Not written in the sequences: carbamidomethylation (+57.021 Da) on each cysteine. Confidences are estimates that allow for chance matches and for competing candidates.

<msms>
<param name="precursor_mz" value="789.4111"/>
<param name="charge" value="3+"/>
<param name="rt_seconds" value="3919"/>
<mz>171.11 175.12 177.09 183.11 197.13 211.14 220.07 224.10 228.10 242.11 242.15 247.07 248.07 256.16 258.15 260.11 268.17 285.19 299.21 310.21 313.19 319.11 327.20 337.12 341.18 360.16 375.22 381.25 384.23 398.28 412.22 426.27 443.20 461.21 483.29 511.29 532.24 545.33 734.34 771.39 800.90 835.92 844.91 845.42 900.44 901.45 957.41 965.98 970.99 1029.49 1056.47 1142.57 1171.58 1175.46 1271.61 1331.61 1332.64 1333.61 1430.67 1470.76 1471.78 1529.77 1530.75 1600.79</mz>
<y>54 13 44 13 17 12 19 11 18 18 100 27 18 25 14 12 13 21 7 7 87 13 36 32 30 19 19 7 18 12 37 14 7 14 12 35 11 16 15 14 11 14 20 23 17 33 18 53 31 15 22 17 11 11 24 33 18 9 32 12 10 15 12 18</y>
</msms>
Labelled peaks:
375.22 y3 +VEK
545.33 y5 +AV
1171.58 y10
1331.61 y11 +C
1430.67 y12 +V
1529.77 y13 +V
1600.79 y14 +A
800.90 y14++
970.99 y18++
171.11 b2 +AV
242.15 b3 +A
313.19 b4 +A
426.27 b5 +L
258.15 y2-H2O
285.19 a4
398.28 a5
224.10 int(PSG-H2O)
242.11 int(PSG)
256.16 int(AAL)
327.20 int(GVAV)
341.18 int(PSGV)
412.22 int(PSGVA)
511.29 int(PSGVAV)
Match: AVAALPSGVAVVCCESHIAVVEK
Certainty: high, 99%
Elemental formula: C102H172N28O32S2 | Calculated mass: 2365.2134 Da | Precursor error: -0.8 ppm | Share of listed intensity explained: 49% | From protein: Actin-interacting protein 1 (DPMN_067176, A0A9D4BL51) | Location: 412-434 | Measured neutral mass: 2365.211 Da

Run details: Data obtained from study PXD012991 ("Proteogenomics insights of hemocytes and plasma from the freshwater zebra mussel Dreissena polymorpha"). Sample: Dreissena polymorpha. The peptides come from proteins digested with trypsin. Spectra from Q Exactive.